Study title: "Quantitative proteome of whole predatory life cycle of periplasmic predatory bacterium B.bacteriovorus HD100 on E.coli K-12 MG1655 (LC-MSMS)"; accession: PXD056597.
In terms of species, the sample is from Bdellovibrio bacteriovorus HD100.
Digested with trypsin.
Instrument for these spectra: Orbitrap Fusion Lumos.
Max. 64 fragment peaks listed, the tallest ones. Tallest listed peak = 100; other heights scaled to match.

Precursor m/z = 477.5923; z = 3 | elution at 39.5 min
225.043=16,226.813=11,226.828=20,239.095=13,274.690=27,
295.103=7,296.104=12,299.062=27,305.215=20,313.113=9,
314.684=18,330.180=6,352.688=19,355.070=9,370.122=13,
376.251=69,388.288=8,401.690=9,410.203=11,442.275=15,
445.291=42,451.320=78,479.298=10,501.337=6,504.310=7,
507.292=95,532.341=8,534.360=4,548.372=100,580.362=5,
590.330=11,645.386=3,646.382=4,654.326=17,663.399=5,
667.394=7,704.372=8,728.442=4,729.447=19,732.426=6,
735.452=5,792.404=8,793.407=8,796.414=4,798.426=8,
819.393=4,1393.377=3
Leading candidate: (tmtpro)-AMM(ox)NDPK(tmtpro) (near certain, 99%)
Modified residues: a TMTpro tag on the N-terminus, oxidation on M3 and a TMTpro tag on K7
Chemical formula: C48[13C]14H105N11[15N]4O18S2
Precursor mass error: -0.3 ppm
Intensity explained: 55%
Backbone bonds with an ion: 6 of 6
Source protein: RNA signal recognition particle (ybaA, Q6MH99)
Position in protein: 86-92
Organism: Bdellovibrio bacteriovorus
Measured neutral mass: 1429.755 Da
Order not fixed by the main ion series: none
Explained peaks: 274.690 -> y2^2+ | 305.215 -> cleaved tag | 376.251 -> b1 | 451.320 -> y1 | 479.298 -> a2 | 507.292 -> b2 | 548.372 -> y2 | 590.330 -> b3-CH4SO | 645.386 -> y3-H2O | 654.326 -> b3 | 663.399 -> y3 | 704.372 -> b4-CH4SO | 819.393 -> b5-CH4SO